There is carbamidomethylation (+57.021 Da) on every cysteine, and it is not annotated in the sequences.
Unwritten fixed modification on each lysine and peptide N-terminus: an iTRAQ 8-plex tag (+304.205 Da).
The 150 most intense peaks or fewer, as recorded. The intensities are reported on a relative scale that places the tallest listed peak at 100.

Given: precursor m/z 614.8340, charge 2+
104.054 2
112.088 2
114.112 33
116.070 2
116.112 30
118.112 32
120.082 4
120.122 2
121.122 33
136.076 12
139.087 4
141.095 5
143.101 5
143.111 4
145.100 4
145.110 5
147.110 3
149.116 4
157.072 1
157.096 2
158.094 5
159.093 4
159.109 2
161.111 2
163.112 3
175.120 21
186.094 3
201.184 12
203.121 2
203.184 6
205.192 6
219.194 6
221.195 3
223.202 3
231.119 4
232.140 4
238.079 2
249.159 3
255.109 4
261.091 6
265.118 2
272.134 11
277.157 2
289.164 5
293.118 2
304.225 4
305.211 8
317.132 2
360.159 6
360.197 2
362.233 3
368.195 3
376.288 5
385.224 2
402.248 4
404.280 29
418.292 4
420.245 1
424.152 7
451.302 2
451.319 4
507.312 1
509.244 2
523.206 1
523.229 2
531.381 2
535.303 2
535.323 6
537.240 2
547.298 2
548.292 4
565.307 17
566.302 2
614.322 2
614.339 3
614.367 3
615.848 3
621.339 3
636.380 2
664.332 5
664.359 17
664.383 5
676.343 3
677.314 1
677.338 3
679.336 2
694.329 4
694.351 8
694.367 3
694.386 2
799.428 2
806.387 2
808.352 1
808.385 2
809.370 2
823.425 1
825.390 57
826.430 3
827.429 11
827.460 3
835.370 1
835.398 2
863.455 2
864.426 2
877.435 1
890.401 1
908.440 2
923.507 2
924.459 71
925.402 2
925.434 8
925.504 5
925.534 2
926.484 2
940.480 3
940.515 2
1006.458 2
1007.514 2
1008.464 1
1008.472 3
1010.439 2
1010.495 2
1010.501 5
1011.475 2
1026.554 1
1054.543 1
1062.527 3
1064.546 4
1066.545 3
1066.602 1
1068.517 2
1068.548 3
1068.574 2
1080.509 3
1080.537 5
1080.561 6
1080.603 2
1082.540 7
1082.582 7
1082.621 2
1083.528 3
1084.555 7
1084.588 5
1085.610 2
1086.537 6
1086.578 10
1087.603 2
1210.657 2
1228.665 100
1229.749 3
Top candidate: VMEYINR
Confidence in the match: 99%
Modifications: only the fixed ones | Theoretical neutral mass: 1227.6588 Da | Precursor mass error: -4.4 ppm | Share of listed intensity explained: 53% | Bond coverage: 6 of 6 | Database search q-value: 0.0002 | Organism: Felis catus | Measured neutral mass: 1227.653 Da | Order not shown by the fragments: none
Annotated peaks: 104.054 immonium M, 112.088 immonium R-NH3, 114.112 reporter ion, 116.112 reporter ion, 118.112 reporter ion, 120.122 reporter ion, 121.122 reporter ion, 136.076 immonium Y, 158.094 y1-NH3, 175.120 y1, 272.134 y2-NH3, 289.164 y2, 305.211 whole tag, 376.288 a1, 385.224 y3-NH3, 402.248 y3, 404.280 b1, 424.152 MEY internal, 535.323 b2, 537.240 MEYI internal, 547.298 y4-H2O, 548.292 y4-NH3, 565.307 y4, 636.380 a3, 664.359 b3, 676.343 y5-H2O, 677.338 y5-NH3, 694.351 y5, 808.352 y6-NH3, 825.390 y6, 827.429 b4, 940.515 b5, 1054.543 b6, 1228.665 p

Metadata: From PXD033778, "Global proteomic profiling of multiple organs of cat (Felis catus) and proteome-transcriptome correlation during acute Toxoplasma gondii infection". Taxon: Felis catus. Experimental condition: time: 7 days post-infection. The digest was prepared with trypsin. Instrument | TripleTOF 5600.